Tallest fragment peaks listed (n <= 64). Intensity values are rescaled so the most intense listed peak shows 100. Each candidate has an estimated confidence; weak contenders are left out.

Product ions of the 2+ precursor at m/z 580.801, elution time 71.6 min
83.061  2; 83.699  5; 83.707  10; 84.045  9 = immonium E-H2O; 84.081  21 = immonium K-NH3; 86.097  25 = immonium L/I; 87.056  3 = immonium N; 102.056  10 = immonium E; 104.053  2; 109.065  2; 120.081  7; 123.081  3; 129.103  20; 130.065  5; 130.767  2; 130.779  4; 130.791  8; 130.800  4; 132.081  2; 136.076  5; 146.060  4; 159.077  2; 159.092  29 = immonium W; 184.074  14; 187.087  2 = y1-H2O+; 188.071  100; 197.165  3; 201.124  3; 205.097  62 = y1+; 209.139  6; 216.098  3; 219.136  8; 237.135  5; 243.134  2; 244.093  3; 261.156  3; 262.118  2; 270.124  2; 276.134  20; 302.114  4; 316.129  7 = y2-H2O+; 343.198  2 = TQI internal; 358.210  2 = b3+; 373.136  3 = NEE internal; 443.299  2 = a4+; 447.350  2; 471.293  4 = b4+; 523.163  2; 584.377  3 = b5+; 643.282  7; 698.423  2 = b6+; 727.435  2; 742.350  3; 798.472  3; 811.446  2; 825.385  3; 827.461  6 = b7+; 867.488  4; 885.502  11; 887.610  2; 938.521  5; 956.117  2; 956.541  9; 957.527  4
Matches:
1. KTQILNEEW (prob. 0.99)
Molecular formula: C52H81N13O17
Matched intensity: 37%
Bonds covered: 6 of 8
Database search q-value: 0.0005
Protein: Histone-lysine N-methyltransferase EZH1 (EZH1, Q92800)
Organism: Homo sapiens
Measured neutral mass: 1159.587 Da
Residues the ladder does not order: K1-Q3

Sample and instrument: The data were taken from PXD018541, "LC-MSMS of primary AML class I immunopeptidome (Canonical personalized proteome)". The material is from Homo sapiens. Sample conditions: material: leukemic blasts; clinical group: acute myeloid leukemia; extract: MHC class I peptides. The peptides were measured without protease digestion. The data come from Q Exactive HF.